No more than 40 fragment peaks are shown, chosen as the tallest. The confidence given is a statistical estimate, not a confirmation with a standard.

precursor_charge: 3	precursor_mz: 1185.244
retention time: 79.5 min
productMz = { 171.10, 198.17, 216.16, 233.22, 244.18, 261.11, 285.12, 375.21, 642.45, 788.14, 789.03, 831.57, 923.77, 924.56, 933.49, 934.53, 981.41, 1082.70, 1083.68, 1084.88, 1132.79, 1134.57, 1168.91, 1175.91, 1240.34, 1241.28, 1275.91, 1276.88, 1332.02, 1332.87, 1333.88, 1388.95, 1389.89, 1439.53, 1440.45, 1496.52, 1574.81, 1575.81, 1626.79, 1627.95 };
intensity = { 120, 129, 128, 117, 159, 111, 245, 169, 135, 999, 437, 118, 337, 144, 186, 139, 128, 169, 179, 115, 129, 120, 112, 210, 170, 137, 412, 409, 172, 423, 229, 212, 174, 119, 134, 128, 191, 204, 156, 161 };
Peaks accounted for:
  244.18 y2
  933.49 y8
  1134.57 y10
  1574.81 y14
  788.14 y14^2+
  831.57 y15^2+
  923.77 y17^2+
  1082.70 y20^2+
  1175.91 y22^2+
  1240.34 y23^2+
  1275.91 y24^2+
  1332.02 y25^2+
  1388.95 y26^2+
  1439.53 y27^2+
  1496.52 y28^2+
  1626.79 y30^2+
  216.16 b3
  198.17 b3-H2O
  285.12 b4-H2O
  981.41 b20-H2O^2+
  934.53 y8 M+1
  1575.81 y14 M+1
Proposed peptide: GGTSPYNTLIAESVGFNPSSPPVFNSPGSYREPK
P(correct): 90%
PTMs: none | Chemical formula: C159H237N41O52 | Matched intensity: 58% | Bond coverage: 16 of 33

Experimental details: Sampled organism(s): Mus musculus. Experimental condition: strain: Swiss; material: brain synaptic membrane fraction; time: postnatal day 15; extract: immunoprecipitation, on-bead tryptic digest. Cleaved with trypsin. How were the spectra acquired? On Orbitrap Fusion Lumos, using HCD. Expect fragment mass errors of up to 0.5 m/z.